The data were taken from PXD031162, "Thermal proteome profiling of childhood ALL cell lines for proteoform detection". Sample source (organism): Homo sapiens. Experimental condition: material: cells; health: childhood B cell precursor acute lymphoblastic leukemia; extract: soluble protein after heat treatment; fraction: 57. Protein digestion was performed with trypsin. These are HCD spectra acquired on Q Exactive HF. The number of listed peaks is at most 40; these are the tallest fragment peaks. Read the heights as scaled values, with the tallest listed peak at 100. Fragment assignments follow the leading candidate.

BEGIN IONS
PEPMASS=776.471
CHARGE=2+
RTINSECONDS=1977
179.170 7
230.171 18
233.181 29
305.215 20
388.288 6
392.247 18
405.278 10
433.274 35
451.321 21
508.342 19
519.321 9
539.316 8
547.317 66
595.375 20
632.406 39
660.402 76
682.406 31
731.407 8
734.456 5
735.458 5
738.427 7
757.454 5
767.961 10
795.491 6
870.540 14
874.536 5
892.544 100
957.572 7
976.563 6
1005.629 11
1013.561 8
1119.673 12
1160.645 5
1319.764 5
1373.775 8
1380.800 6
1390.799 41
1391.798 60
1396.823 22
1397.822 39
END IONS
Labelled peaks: {"305.215": "cleaved tag", "405.278": "a(1)", "433.274": "b(1)", "451.321": "y(1)", "508.342": "y(2)", "519.321": "a(2)", "547.317": "b(2)", "595.375": "y(3)", "632.406": "a(3)", "660.402": "b(3)", "682.406": "y(4)", "757.454": "b(4)", "767.961": "p-NH3 2+", "795.491": "y(5)", "870.540": "b(5)", "874.536": "y(6)-H2O", "892.544": "y(6)", "957.572": "b(6)", "1005.629": "y(7)", "1119.673": "y(8)"}
Candidates:
#1 [+304.2071]-QNLPLSSGK[+304.2071]: near certain, 99%
Theoretical neutral mass: 1550.9277 Da
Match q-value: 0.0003
Source protein: 3-mercaptopyruvate sulfurtransferase (MPST, P25325)
Taxon: Homo sapiens
Measured neutral mass: 1550.927 Da
Order taken from the database: none